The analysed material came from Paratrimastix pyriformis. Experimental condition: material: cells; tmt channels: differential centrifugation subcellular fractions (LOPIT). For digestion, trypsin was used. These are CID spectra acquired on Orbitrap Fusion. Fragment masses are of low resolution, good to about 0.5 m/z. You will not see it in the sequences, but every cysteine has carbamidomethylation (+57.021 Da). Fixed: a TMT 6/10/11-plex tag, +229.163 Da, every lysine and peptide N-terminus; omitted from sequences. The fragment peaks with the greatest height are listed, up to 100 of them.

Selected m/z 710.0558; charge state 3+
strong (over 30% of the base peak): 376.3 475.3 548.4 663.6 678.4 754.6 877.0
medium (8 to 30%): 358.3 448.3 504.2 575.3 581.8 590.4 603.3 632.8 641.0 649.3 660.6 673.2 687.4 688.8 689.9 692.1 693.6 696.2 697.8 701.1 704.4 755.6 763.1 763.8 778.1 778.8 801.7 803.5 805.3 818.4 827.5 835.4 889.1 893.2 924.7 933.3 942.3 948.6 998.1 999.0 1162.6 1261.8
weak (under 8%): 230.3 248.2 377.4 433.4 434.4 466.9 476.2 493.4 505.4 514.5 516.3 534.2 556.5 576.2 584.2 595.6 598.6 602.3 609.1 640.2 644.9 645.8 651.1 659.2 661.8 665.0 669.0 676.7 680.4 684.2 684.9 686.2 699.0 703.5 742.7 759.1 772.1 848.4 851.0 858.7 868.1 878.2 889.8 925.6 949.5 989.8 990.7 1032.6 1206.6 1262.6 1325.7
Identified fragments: 376.3 [y1], 475.3 [y2], 603.3 [y3], 704.4 [y4], 803.5 [y5], 448.3 [b2], 805.3 [b5], 933.3 [b6], 1162.6 [b9], 581.8 [b9²⁺], 1325.7 [b10], 663.6 [b10²⁺], 763.8 [b12²⁺], 827.5 [b13²⁺], 877.0 [b14²⁺], 358.3 [y1-H2O], 687.4 [y4-NH3], 948.6 [y6-H2O], 754.6 [b12-H2O²⁺], 818.4 [b13-H2O²⁺], 377.4 [y1 13C], 476.2 [y2 13C]
Rank 1: AFPPYQGDGYVTQVK
Reliability: very high, 99%
Chemical formula: C94[13C]8H152N20[15N]2O27; Calculated monoisotopic mass: 2127.1406 Da; Mass error: +2.3 ppm; Matched intensity: 43%; Source protein: Ubiquitin-activating enzyme E1 1 (PAPYR_3168, A0ABQ8UUX3); Organism: Paratrimastix pyriformis; Stretches of unproven order: A1-F2, P3-Y5, G7-G9